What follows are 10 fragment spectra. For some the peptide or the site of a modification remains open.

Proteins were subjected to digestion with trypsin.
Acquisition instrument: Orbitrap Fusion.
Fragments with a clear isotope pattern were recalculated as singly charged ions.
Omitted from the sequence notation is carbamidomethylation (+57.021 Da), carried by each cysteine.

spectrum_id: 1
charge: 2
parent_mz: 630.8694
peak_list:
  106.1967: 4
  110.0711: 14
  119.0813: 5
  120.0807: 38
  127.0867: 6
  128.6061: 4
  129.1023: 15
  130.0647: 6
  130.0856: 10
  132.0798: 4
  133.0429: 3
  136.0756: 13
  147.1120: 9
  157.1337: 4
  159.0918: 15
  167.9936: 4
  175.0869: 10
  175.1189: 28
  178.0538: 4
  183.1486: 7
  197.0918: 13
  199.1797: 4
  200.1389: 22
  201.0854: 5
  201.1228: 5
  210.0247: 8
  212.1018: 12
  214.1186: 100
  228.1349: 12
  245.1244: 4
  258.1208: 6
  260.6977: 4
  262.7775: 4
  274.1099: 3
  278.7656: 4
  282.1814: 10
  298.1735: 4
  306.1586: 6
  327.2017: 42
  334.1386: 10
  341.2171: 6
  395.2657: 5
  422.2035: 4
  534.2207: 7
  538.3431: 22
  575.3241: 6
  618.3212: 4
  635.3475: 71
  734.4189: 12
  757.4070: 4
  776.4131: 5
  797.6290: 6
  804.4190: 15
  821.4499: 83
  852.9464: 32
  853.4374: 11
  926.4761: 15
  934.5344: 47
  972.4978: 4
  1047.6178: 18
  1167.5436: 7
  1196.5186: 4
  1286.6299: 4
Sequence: VNLLSVPVTYR
Conf.: almost certain, 99%
Monoisotopic mass: 1259.7238 Da
Precursor error: +0.4 ppm
Bonds covered: 6 of 10
Matched peaks: 214.1186 b2 | 821.4499 y7 | 635.3475 y5 | 934.5344 y8 | 327.2017 b3 | 175.1189 y1 | 200.1389 int NL-CO | 1047.6178 y9 | 804.4190 y7-NH3 | 197.0918 b2-NH3 | 136.0756 Y immonium | 228.1349 int NL | 734.4189 y6 | 341.2171 int NLL | 201.1228 int LS | 422.2035 y3-NH3 | 618.3212 y5-NH3 | 298.1735 int PVT

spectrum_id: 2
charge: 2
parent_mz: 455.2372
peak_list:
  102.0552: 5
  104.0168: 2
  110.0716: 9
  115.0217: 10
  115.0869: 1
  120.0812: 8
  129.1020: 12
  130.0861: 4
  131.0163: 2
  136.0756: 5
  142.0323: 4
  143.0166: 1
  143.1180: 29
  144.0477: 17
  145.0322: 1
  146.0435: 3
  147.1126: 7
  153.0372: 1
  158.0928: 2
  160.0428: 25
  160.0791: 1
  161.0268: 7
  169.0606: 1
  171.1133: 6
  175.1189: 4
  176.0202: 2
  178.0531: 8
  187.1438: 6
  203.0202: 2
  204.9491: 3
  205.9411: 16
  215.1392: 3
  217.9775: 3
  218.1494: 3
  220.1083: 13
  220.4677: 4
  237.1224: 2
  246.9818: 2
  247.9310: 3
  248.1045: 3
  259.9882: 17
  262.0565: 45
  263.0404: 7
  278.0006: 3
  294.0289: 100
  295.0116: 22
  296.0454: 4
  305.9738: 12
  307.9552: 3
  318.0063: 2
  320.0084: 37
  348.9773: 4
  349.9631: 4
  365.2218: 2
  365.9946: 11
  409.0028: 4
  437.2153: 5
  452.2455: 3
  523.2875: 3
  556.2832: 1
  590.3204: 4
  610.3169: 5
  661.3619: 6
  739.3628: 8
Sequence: GLESASFAK
Conf.: highly likely, 90%
Monoisotopic mass: 908.4603 Da
Precursor error: -0.5 ppm
Bonds covered: 7 of 8
Matched peaks: 143.1180 a2 | 129.1020 y1-H2O | 120.0812 F immonium | 739.3628 y7 | 147.1126 y1 | 171.1133 b2 | 610.3169 y6 | 102.0552 E immonium | 130.0861 y1-NH3 | 452.2455 y4 | 523.2875 y5 | 218.1494 y2 | 365.2218 y3

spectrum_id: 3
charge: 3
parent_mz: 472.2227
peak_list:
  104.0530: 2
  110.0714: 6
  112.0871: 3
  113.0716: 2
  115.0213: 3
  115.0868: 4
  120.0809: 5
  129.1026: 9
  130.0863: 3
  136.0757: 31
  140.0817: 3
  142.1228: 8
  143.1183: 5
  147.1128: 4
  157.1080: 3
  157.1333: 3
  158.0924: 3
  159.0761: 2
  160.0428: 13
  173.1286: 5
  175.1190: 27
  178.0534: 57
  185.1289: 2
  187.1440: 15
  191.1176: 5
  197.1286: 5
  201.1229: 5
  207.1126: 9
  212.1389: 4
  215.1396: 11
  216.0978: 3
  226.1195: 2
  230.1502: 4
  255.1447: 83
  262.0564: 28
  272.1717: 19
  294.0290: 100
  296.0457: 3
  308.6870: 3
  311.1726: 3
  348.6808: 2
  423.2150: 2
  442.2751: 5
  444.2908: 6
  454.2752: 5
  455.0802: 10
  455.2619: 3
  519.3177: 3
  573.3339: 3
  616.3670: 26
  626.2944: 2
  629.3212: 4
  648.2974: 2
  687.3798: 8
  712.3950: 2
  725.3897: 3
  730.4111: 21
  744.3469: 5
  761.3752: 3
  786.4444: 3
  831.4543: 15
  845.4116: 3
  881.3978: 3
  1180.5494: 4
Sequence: YAGIEHDHVSMR
Conf.: highly likely, 90%
Monoisotopic mass: 1413.6459 Da
Precursor error: +0.2 ppm
Bonds covered: 6 of 11
Matched peaks: 136.0757 Y immonium | 175.1190 y1 | 207.1126 a2 | 110.0714 H immonium | 744.3469 y6 | 629.3212 y5 | 1180.5494 y10 | 112.0871 R-NH3 immonium | 157.1080 y1-H2O | 881.3978 y7 | 158.0924 y1-NH3 | 104.0530 M immonium | 626.2944 y11++

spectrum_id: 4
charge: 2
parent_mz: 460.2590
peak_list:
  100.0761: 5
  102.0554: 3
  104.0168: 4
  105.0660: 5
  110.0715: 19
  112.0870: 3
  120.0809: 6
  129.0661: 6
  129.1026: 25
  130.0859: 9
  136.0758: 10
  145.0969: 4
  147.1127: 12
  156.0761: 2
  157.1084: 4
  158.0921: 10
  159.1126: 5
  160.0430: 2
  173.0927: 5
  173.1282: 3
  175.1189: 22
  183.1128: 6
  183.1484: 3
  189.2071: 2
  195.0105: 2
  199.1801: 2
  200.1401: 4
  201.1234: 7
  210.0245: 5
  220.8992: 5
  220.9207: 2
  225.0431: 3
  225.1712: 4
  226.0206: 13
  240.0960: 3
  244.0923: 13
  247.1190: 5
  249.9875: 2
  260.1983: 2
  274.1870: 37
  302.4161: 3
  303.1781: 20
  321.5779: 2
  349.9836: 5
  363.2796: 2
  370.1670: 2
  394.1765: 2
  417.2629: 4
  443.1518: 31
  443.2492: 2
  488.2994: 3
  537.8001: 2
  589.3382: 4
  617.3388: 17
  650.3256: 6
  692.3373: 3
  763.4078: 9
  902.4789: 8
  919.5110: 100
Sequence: RLFAEQR
Conf.: almost certain, 98%
Monoisotopic mass: 918.5035 Da
Precursor error: -0.1 ppm
Bonds covered: 6 of 6
Matched peaks: 919.5110 prec | 175.1189 y1 | 303.1781 y2 | 617.3388 b5 | 158.0921 y1-NH3 | 763.4078 y6 | 120.0809 F immonium | 650.3256 y5 | 157.1084 y1-H2O | 417.2629 b3 | 488.2994 b4 | 102.0554 E immonium | 112.0870 R-NH3 immonium

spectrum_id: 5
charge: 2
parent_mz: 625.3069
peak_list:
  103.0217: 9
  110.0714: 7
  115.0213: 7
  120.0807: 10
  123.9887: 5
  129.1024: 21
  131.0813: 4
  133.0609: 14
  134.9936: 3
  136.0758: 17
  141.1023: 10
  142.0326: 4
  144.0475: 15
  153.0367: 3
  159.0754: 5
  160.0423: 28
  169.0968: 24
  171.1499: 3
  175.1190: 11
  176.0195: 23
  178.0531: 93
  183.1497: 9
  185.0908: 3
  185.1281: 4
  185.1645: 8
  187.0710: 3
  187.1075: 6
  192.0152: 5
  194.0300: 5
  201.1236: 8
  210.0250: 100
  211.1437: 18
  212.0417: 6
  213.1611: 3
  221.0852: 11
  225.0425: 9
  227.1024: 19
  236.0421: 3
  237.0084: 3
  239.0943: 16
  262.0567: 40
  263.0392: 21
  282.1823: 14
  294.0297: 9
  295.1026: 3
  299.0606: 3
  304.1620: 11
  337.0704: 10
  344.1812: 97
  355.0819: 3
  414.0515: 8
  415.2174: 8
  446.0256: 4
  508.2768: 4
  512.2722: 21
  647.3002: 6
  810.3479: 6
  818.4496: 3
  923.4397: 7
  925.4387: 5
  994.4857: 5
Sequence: GTPALYVEDER
Conf.: highly likely, 90%
Monoisotopic mass: 1248.5986 Da
Precursor error: +0.5 ppm
Bonds covered: 6 of 10
Matched peaks: 136.0758 Y immonium | 304.1620 y2 | 175.1190 y1 | 923.4397 y7 | 647.3002 y5 | 159.0754 b2 | 994.4857 y8 | 131.0813 a2

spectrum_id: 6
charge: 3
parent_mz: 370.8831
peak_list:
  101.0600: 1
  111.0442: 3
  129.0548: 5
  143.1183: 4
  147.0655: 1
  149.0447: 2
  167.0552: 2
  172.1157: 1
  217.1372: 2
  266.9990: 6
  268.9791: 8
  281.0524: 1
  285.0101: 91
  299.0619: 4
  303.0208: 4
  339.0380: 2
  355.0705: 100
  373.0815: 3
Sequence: AVMLAHDLLK
Conf.: about even, 60%
Not ruled out: another sequence or form (about even, 40%)
Matched peaks: 143.1183 a2

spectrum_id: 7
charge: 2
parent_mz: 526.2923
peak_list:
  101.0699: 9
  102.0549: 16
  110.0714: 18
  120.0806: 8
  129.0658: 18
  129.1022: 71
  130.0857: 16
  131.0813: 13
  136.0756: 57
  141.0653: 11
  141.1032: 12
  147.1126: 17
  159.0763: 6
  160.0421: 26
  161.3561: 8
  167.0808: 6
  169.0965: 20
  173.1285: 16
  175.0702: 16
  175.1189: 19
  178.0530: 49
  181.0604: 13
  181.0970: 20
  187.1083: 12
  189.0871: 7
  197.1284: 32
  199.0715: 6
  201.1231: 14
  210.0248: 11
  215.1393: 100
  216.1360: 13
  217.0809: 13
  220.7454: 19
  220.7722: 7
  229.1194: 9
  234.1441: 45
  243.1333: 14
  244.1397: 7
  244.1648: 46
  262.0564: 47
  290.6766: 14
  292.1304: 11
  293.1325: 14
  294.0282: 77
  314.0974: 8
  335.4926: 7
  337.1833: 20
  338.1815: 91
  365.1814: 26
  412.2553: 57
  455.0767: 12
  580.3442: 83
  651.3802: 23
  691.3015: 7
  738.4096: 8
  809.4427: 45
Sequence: EIASAPAPAPK
Conf.: almost certain, 99%
Monoisotopic mass: 1050.5710 Da
Precursor error: -0.9 ppm
Bonds covered: 7 of 10
Matched peaks: 215.1393 a2 | 580.3442 y6 | 129.1022 y1-H2O | 412.2553 y4 | 244.1648 y2 | 809.4427 y9 | 651.3802 y7 | 337.1833 int APAP | 147.1126 y1 | 130.0857 y1-NH3 | 102.0549 a1 | 243.1333 b2 | 290.6766 y6++ | 738.4096 y8

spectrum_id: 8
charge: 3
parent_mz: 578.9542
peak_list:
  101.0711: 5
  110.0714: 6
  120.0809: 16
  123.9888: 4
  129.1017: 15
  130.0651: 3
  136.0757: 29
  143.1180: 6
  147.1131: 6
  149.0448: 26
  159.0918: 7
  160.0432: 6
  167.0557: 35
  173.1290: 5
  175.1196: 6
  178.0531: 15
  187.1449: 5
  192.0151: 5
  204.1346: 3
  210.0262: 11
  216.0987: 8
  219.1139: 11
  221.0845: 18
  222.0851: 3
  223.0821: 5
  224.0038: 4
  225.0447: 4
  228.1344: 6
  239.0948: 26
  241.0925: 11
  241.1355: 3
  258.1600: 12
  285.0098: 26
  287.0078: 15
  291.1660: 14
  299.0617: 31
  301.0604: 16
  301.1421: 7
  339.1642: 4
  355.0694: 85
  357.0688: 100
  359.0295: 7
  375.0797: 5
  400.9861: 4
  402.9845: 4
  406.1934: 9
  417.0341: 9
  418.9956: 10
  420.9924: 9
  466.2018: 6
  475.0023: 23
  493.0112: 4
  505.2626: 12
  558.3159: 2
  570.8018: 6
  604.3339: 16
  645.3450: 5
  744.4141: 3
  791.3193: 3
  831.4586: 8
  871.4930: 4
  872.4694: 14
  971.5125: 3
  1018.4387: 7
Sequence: YMGGHGTSIGGIVVDSGK
Conf.: highly likely, 90%
Monoisotopic mass: 1733.8407 Da
Precursor error: +0.1 ppm
Bonds covered: 9 of 17
Matched peaks: 136.0757 Y immonium | 604.3339 y6 | 129.1017 y1-H2O | 291.1660 y3 | 505.2626 y5 | 406.1934 y4 | 831.4586 y9 | 1018.4387 b11 | 110.0714 H immonium | 147.1131 y1 | 791.3193 b8 | 204.1346 y2

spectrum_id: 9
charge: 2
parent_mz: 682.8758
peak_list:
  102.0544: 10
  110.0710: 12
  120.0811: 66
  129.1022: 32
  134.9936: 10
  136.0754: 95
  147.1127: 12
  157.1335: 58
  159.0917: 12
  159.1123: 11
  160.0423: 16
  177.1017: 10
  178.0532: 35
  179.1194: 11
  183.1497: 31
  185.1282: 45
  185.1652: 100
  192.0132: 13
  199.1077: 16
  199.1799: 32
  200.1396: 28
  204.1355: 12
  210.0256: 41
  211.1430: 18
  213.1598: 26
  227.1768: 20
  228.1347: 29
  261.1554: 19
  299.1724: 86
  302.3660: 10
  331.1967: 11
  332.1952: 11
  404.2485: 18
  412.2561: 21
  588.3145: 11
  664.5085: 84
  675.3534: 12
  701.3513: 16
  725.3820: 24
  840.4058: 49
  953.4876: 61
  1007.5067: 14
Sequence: ALNLLDSYASLGK
Conf.: almost certain, 99%
Monoisotopic mass: 1363.7347 Da
Precursor error: +1.7 ppm
Bonds covered: 8 of 12
Matched peaks: 136.0754 Y immonium | 299.1724 b3 | 953.4876 y9 | 157.1335 a2 | 840.4058 y8 | 185.1282 b2 | 129.1022 y1-H2O | 725.3820 y7 | 412.2561 b4 | 404.2485 y4 | 204.1355 y2 | 147.1127 y1

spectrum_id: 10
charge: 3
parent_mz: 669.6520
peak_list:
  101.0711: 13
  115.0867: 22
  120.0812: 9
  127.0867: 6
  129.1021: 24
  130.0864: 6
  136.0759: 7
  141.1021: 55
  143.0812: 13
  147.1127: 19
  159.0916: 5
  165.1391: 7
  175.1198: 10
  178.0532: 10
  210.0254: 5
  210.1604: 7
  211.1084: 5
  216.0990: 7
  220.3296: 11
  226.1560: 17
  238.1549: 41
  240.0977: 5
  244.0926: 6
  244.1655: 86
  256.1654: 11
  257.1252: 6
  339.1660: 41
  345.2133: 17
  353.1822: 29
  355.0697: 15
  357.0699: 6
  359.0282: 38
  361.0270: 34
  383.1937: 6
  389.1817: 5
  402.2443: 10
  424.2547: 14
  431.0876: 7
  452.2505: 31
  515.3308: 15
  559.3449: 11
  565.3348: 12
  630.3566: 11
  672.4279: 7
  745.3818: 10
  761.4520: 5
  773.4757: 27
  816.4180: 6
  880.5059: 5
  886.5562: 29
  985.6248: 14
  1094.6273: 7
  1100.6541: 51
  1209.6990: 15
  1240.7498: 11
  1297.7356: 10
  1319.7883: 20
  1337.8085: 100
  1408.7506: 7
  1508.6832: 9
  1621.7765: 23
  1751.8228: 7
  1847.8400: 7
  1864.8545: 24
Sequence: AANELERYDEADDLLNR
Conf.: almost certain, 99%
Monoisotopic mass: 2005.9341 Da
Precursor error: +0.0 ppm
Bonds covered: 10 of 16
Matched peaks: 1864.8545 y15 | 1621.7765 y13 | 115.0867 a2 | 515.3308 y4 | 143.0812 b2 | 630.3566 y5 | 175.1198 y1 | 745.3818 y6 | 402.2443 y3 | 1508.6832 y12 | 136.0759 Y immonium | 1847.8400 y15-NH3 | 257.1252 b3 | 816.4180 y7 | 240.0977 b3-NH3